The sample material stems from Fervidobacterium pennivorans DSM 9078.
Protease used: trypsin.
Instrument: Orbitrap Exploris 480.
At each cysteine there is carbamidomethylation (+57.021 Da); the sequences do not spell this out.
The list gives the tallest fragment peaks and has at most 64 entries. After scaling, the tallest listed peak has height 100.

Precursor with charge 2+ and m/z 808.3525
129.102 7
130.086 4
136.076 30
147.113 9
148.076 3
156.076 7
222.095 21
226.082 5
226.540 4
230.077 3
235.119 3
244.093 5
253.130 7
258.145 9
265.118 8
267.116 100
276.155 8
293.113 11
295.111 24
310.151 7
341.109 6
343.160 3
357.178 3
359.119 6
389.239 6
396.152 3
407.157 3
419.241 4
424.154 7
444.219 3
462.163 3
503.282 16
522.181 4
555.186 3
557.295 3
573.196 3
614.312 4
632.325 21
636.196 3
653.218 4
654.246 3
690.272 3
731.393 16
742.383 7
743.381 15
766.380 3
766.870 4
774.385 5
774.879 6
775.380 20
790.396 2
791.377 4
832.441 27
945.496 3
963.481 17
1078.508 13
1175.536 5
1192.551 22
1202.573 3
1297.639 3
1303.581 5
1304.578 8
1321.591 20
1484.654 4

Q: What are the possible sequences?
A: MYENDMTVENIEK (confidence 99%)

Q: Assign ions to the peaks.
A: 129.102 y1-H2O | 130.086 y1-NH3 | 136.076 imm. Y | 147.113 y1 | 226.082 int(EN-H2O) | 230.077 int(ND) | 244.093 int(EN) | 258.145 y2-H2O | 265.118 int(YE-CO) | 267.116 a2 | 276.155 y2 | 293.113 int(YE) | 295.111 b2 | 341.109 int(END-H2O) | 343.160 int(VEN) | 357.178 int(ENI) | 359.119 int(END) | 389.239 y3 | 407.157 int(YEN) | 424.154 b3 | 462.163 int(NDMT) | 503.282 y4 | 522.181 int(YEND) | 614.312 y5-H2O | 632.325 y5 | 636.196 b5-NH3 | 653.218 b5 | 731.393 y6 | 832.441 y7 | 963.481 y8 | 1078.508 y9 | 1192.551 y10 | 1303.581 y11-H2O | 1304.578 y11-NH3 | 1321.591 y11 | 1484.654 y12